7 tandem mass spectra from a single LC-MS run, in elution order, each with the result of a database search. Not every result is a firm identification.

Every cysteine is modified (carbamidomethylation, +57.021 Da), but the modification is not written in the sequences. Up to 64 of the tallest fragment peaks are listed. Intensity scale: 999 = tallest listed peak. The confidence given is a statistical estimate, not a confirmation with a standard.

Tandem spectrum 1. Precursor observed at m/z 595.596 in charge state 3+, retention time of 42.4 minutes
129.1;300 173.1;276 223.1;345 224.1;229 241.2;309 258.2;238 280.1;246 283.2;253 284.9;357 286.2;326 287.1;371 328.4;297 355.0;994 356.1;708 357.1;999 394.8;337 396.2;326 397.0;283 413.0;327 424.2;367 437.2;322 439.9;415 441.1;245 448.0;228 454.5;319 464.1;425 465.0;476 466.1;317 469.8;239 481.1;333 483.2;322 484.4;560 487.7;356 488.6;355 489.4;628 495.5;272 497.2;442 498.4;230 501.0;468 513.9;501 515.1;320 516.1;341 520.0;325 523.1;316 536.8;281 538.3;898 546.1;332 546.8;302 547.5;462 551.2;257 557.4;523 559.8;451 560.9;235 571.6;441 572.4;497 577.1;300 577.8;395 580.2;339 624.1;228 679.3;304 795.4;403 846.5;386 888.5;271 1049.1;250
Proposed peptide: S(+79.97)GSNISQGQSSTGHTTR
Assignment confidence: 0.45
Alternative assignments: SGS(+79.97)NISQGQSSTGHTTR (confidence 0.40)
These differ only in where the modification sits.
Protein match: PAB1-binding protein 1 (PBP1, P53297)
Taxon: Saccharomyces cerevisiae
Precursor neutral mass: 1783.766 Da
Assigned peaks (first sequence):
129.1;300[?] 173.1;276[?] 223.1;345[?] 224.1;229[?] 241.2;309[?] 258.2;238[?] 280.1;246[?] 283.2;253[y8+++] 284.9;357[?] 286.2;326[?] 287.1;371[?] 328.4;297[?] 355.0;994[?] 356.1;708[?] 357.1;999[?] 394.8;337[?] 396.2;326[?] 397.0;283[?] 413.0;327[?] 424.2;367[y8++] 437.2;322[?] 439.9;415[?] 441.1;245[?] 448.0;228[?] 454.5;319[?] 464.1;425[?] 465.0;476[b10-H3PO4++] 466.1;317[?] 469.8;239[?] 481.1;333[?] 483.2;322[?] 484.4;560[?] 487.7;356[y9++] 488.6;355[?] 489.4;628[?] 495.5;272[?] 497.2;442[?] 498.4;230[?] 501.0;468[?] 513.9;501[b10++] 515.1;320[?] 516.1;341[y10++] 520.0;325[?] 523.1;316[?] 536.8;281[?] 538.3;898[?] 546.1;332[?] 546.8;302[?] 547.5;462[?] 551.2;257[?] 557.4;523[b11++] 559.8;451[?] 560.9;235[?] 571.6;441[?] 572.4;497[?] 577.1;300[?] 577.8;395[?] 580.2;339[y11++] 624.1;228[y12++] 679.3;304[?] 795.4;403[?] 846.5;386[y8] 888.5;271[?] 1049.1;250[?]

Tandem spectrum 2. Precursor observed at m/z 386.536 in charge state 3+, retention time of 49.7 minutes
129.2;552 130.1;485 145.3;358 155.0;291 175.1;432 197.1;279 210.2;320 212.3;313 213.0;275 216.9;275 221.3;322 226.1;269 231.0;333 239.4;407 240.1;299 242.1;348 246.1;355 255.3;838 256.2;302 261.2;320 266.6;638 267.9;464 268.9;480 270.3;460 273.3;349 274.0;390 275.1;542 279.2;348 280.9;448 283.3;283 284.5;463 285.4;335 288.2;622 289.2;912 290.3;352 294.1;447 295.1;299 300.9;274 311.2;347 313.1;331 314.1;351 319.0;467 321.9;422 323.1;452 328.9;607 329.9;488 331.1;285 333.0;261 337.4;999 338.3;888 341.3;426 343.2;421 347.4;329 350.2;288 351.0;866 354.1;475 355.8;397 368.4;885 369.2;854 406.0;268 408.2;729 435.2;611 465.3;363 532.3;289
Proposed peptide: KRSSS(+79.97)PFLR
Assignment confidence: 0.60
Alternative assignments: KRS(+79.97)SSPFLR (confidence 0.25); KRSS(+79.97)SPFLR (confidence 0.15)
These differ only in where the modification sits.
Protein match: Mitotic check point protein BFA1 (BFA1, P47113)
Taxon: Saccharomyces cerevisiae
Precursor neutral mass: 1156.586 Da
Assigned peaks (first sequence):
129.2;552[?] 130.1;485[?] 145.3;358[?] 155.0;291[?] 175.1;432[y1] 197.1;279[?] 210.2;320[?] 212.3;313[?] 213.0;275[?] 216.9;275[?] 221.3;322[?] 226.1;269[?] 231.0;333[?] 239.4;407[?] 240.1;299[?] 242.1;348[?] 246.1;355[?] 255.3;838[?] 256.2;302[?] 261.2;320[?] 266.6;638[y4++] 267.9;464[?] 268.9;480[?] 270.3;460[?] 273.3;349[?] 274.0;390[?] 275.1;542[?] 279.2;348[?] 280.9;448[?] 283.3;283[?] 284.5;463[?] 285.4;335[?] 288.2;622[y2] 289.2;912[?] 290.3;352[?] 294.1;447[?] 295.1;299[?] 300.9;274[?] 311.2;347[?] 313.1;331[?] 314.1;351[?] 319.0;467[?] 321.9;422[?] 323.1;452[?] 328.9;607[?] 329.9;488[?] 331.1;285[?] 333.0;261[?] 337.4;999[?] 338.3;888[?] 341.3;426[?] 343.2;421[?] 347.4;329[?] 350.2;288[y5++] 351.0;866[?] 354.1;475[precursor-H3PO4+++] 355.8;397[?] 368.4;885[?] 369.2;854[?] 406.0;268[?] 408.2;729[?] 435.2;611[y3] 465.3;363[?] 532.3;289[y4]

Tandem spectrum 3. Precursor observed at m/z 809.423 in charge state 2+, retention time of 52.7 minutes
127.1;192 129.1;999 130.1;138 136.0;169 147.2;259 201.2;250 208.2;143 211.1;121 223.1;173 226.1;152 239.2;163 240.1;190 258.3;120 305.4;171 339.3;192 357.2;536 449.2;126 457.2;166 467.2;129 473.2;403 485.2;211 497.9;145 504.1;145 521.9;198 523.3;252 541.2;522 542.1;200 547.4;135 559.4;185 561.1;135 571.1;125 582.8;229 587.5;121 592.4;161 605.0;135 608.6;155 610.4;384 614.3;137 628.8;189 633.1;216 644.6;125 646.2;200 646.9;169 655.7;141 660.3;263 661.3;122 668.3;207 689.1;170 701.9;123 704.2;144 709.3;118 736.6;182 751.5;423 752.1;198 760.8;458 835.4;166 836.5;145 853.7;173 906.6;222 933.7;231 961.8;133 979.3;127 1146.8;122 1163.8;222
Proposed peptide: EVKQEAPKS(+79.97)PSPLK
Assignment confidence: 0.85
Alternative assignments: EVKQEAPKSPS(+79.97)PLK (confidence 0.15)
These differ only in where the modification sits.
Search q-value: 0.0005
Protein match: Coronin-like protein (CRN1, Q06440)
Taxon: Saccharomyces cerevisiae
Precursor neutral mass: 1616.831 Da
Order not shown by the fragments: E1-Q4, A6-S9, P10-L13
Assigned peaks (first sequence):
127.1;192[?] 129.1;999[y1-H2O] 130.1;138[?] 136.0;169[?] 147.2;259[y1] 201.2;250[a2] 208.2;143[?] 211.1;121[b2-H2O] 223.1;173[?] 226.1;152[?] 239.2;163[?] 240.1;190[?] 258.3;120[?] 305.4;171[?] 339.3;192[b3-H2O or y3-H2O] 357.2;536[y3 or b3] 449.2;126[?] 457.2;166[a4] 467.2;129[b4-H2O] 473.2;403[?] 485.2;211[b4] 497.9;145[?] 504.1;145[?] 521.9;198[?] 523.3;252[y5-H2O] 541.2;522[y5] 542.1;200[y5 isotope] 547.4;135[?] 559.4;185[?] 561.1;135[?] 571.1;125[?] 582.8;229[?] 587.5;121[?] 592.4;161[?] 605.0;135[?] 608.6;155[?] 610.4;384[y6-H3PO4] 614.3;137[b5] 628.8;189[?] 633.1;216[?] 644.6;125[?] 646.2;200[?] 646.9;169[?] 655.7;141[?] 660.3;263[?] 661.3;122[?] 668.3;207[b6-NH3] 689.1;170[?] 701.9;123[?] 704.2;144[?] 709.3;118[?] 736.6;182[?] 751.5;423[?] 752.1;198[?] 760.8;458[precursor-H3PO4++] 835.4;166[?] 836.5;145[?] 853.7;173[?] 906.6;222[y9-H3PO4] 933.7;231[?] 961.8;133[?] 979.3;127[?] 1146.8;122[?] 1163.8;222[?]

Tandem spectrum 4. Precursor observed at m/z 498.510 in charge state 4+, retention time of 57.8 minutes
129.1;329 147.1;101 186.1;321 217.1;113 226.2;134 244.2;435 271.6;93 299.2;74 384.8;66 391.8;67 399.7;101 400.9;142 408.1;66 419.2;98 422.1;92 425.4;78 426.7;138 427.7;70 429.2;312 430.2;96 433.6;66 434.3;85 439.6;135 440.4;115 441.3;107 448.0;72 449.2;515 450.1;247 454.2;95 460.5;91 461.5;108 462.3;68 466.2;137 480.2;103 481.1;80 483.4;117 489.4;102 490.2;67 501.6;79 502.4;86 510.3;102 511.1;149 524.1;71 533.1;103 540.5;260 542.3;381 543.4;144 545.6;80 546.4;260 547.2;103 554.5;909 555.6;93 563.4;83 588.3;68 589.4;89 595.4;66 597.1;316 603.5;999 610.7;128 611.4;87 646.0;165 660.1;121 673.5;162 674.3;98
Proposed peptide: RNSNRPGS(+79.97)AANIMIGKPK
Assignment confidence: 0.90
Alternative assignments: RNS(+79.97)NRPGSAANIMIGKPK (confidence 0.05)
These differ only in where the modification sits.
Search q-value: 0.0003
Protein match: Protein VHS2 (VHS2, P40463)
Taxon: Saccharomyces cerevisiae
Precursor neutral mass: 1990.011 Da
Order not shown by the fragments: R1-G7, S8-A10, G15-K16
Assigned peaks (first sequence):
129.1;329[a1 or y1-H2O] 147.1;101[y1] 186.1;321[?] 217.1;113[?] 226.2;134[y2-H2O] 244.2;435[y2] 271.6;93[?] 299.2;74[?] 384.8;66[?] 391.8;67[b7++] 399.7;101[?] 400.9;142[?] 408.1;66[?] 419.2;98[?] 422.1;92[?] 425.4;78[?] 426.7;138[?] 427.7;70[?] 429.2;312[y4] 430.2;96[y4 isotope] 433.6;66[?] 434.3;85[?] 439.6;135[?] 440.4;115[?] 441.3;107[?] 448.0;72[?] 449.2;515[?] 450.1;247[?] 454.2;95[b4-H2O] 460.5;91[?] 461.5;108[?] 462.3;68[?] 466.2;137[?] 480.2;103[?] 481.1;80[?] 483.4;117[?] 489.4;102[?] 490.2;67[?] 501.6;79[?] 502.4;86[?] 510.3;102[?] 511.1;149[?] 524.1;71[?] 533.1;103[?] 540.5;260[?] 542.3;381[y5] 543.4;144[y5 isotope] 545.6;80[?] 546.4;260[b10++] 547.2;103[?] 554.5;909[b11-H3PO4++] 555.6;93[?] 563.4;83[?] 588.3;68[?] 589.4;89[?] 595.4;66[?] 597.1;316[?] 603.5;999[b11++] 610.7;128[?] 611.4;87[?] 646.0;165[?] 660.1;121[b12++] 673.5;162[y6] 674.3;98[?]

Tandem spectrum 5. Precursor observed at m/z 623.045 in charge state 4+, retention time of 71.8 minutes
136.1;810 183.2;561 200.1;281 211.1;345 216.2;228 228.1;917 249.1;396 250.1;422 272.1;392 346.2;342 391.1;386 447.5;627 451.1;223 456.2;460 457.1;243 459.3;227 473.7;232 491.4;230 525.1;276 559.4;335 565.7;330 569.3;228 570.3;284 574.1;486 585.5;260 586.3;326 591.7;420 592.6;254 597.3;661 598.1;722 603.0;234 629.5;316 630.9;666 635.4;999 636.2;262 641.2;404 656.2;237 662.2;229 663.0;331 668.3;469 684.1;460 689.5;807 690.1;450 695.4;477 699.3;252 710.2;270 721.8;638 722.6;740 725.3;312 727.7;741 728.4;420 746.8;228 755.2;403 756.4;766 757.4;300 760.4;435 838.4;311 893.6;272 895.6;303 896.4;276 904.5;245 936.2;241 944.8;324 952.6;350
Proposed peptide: LNYLNS(+79.97)SKRS(+79.97)SVSHGNEAIPR
Assignment confidence: 0.15
Alternative assignments: LNYLNSS(+79.97)KRS(+79.97)SVSHGNEAIPR (confidence 0.15); LNYLNSS(+79.97)KRSS(+79.97)VSHGNEAIPR (confidence 0.15); LNYLNS(+79.97)SKRSS(+79.97)VSHGNEAIPR (confidence 0.15)
These differ only in where the modification sits.
Precursor neutral mass: 2488.151 Da
Assigned peaks (first sequence):
136.1;810[Imm-Y] 183.2;561[?] 200.1;281[a2] 211.1;345[?] 216.2;228[?] 228.1;917[b2] 249.1;396[?] 250.1;422[?] 272.1;392[y2] 346.2;342[?] 391.1;386[b3] 447.5;627[?] 451.1;223[?] 456.2;460[y4] 457.1;243[?] 459.3;227[?] 473.7;232[?] 491.4;230[?] 525.1;276[?] 559.4;335[?] 565.7;330[?] 569.3;228[?] 570.3;284[?] 574.1;486[?] 585.5;260[y5] 586.3;326[?] 591.7;420[?] 592.6;254[?] 597.3;661[?] 598.1;722[?] 603.0;234[?] 629.5;316[?] 630.9;666[?] 635.4;999[?] 636.2;262[?] 641.2;404[?] 656.2;237[?] 662.2;229[b10++] 663.0;331[?] 668.3;469[?] 684.1;460[?] 689.5;807[?] 690.1;450[?] 695.4;477[?] 699.3;252[y6] 710.2;270[?] 721.8;638[?] 722.6;740[?] 725.3;312[?] 727.7;741[?] 728.4;420[?] 746.8;228[b12-NH3++ or b12-H2O++] 755.2;403[b12++] 756.4;766[y7] 757.4;300[y7 isotope] 760.4;435[?] 838.4;311[?] 893.6;272[y8] 895.6;303[?] 896.4;276[?] 904.5;245[?] 936.2;241[?] 944.8;324[?] 952.6;350[?]

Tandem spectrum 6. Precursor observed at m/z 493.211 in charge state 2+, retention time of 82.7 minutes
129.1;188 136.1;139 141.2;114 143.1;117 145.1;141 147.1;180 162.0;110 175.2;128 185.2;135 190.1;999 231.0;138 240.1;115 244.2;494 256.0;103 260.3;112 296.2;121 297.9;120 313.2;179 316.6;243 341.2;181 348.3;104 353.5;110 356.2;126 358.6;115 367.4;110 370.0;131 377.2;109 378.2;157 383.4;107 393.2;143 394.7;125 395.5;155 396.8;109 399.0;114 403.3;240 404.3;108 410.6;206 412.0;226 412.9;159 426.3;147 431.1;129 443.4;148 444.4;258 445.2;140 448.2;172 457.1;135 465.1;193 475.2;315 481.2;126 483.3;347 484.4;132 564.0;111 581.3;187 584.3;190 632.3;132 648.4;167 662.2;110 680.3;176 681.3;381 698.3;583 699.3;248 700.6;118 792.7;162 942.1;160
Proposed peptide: (+42.01)-M(+15.99)NTGIS(+79.97)PK
Assignment confidence: 0.98
Alternative assignments: none in contention
Protein match: Intrastrand cross-link recognition protein (IXR1, P33417)
Taxon: Saccharomyces cerevisiae
Precursor neutral mass: 984.407 Da
Order not shown by the fragments: N2-T3, G4-S6
Assigned peaks:
129.1;188[y1-H2O] 136.1;139[?] 141.2;114[?] 143.1;117[?] 145.1;141[?] 147.1;180[y1] 162.0;110[a1] 175.2;128[?] 185.2;135[?] 190.1;999[b1] 231.0;138[?] 240.1;115[?] 244.2;494[y2] 256.0;103[?] 260.3;112[?] 296.2;121[?] 297.9;120[?] 313.2;179[y3-H3PO4] 316.6;243[?] 341.2;181[?] 348.3;104[?] 353.5;110[?] 356.2;126[?] 358.6;115[?] 367.4;110[?] 370.0;131[?] 377.2;109[a3] 378.2;157[?] 383.4;107[?] 393.2;143[y3-H2O] 394.7;125[?] 395.5;155[?] 396.8;109[?] 399.0;114[?] 403.3;240[?] 404.3;108[?] 410.6;206[?] 412.0;226[?] 412.9;159[?] 426.3;147[y4-H3PO4] 431.1;129[?] 443.4;148[?] 444.4;258[precursor-H3PO4++] 445.2;140[?] 448.2;172[?] 457.1;135[?] 465.1;193[?] 475.2;315[?] 481.2;126[?] 483.3;347[y5-H3PO4] 484.4;132[?] 564.0;111[?] 581.3;187[y5] 584.3;190[y6-H3PO4] 632.3;132[?] 648.4;167[?] 662.2;110[?] 680.3;176[?] 681.3;381[?] 698.3;583[y7-H3PO4] 699.3;248[y7-H3PO4 isotope] 700.6;118[?] 792.7;162[?] 942.1;160[?]

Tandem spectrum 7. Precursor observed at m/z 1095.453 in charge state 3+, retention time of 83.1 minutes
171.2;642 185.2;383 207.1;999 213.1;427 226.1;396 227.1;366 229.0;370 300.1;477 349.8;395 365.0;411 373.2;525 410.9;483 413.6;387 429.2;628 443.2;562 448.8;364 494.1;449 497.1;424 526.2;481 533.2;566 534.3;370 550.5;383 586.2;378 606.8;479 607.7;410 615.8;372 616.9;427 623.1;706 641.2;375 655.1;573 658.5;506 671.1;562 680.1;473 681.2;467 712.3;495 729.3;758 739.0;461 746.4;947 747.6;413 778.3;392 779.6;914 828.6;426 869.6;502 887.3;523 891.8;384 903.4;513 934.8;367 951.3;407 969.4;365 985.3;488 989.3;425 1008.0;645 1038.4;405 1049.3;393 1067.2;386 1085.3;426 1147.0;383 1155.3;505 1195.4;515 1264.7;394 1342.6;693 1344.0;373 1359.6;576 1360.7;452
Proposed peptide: QQHRPVPATSAGEPTDETEPES(+79.97)DT(+79.97)EVETS
Assignment confidence: 0.35
Alternative assignments: QQHRPVPATSAGEPTDET(+79.97)EPES(+79.97)DTEVETS (confidence 0.15); QQHRPVPATSAGEPTDET(+79.97)EPESDT(+79.97)EVETS (confidence 0.05); QQHRPVPATSAGEPTDETEPES(+79.97)DTEVET(+79.97)S (confidence 0.05)
These differ only in where the modification sits.
Precursor neutral mass: 3283.337 Da
Assigned peaks (first sequence):
171.2;642[?] 185.2;383[?] 207.1;999[y2] 213.1;427[?] 226.1;396[?] 227.1;366[?] 229.0;370[a2] 300.1;477[?] 349.8;395[?] 365.0;411[?] 373.2;525[?] 410.9;483[?] 413.6;387[?] 429.2;628[?] 443.2;562[?] 448.8;364[?] 494.1;449[?] 497.1;424[?] 526.2;481[?] 533.2;566[?] 534.3;370[?] 550.5;383[?] 586.2;378[?] 606.8;479[?] 607.7;410[?] 615.8;372[b12++] 616.9;427[?] 623.1;706[?] 641.2;375[?] 655.1;573[?] 658.5;506[?] 671.1;562[?] 680.1;473[?] 681.2;467[?] 712.3;495[?] 729.3;758[b14++ or b6-NH3] 739.0;461[?] 746.4;947[b6] 747.6;413[?] 778.3;392[?] 779.6;914[b15++] 828.6;426[?] 869.6;502[?] 887.3;523[?] 891.8;384[?] 903.4;513[?] 934.8;367[?] 951.3;407[?] 969.4;365[?] 985.3;488[?] 989.3;425[?] 1008.0;645[?] 1038.4;405[?] 1049.3;393[?] 1067.2;386[?] 1085.3;426[?] 1147.0;383[?] 1155.3;505[?] 1195.4;515[?] 1264.7;394[?] 1342.6;693[?] 1344.0;373[?] 1359.6;576[b13] 1360.7;452[b13 isotope]

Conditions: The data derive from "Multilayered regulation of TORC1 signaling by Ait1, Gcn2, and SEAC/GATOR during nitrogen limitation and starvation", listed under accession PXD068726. Organism of origin: Saccharomyces cerevisiae. Digest: trypsin. The mass spectrometer was Orbitrap Fusion Lumos. Low-resolution MS/MS; allow 0.5 m/z on fragment masses.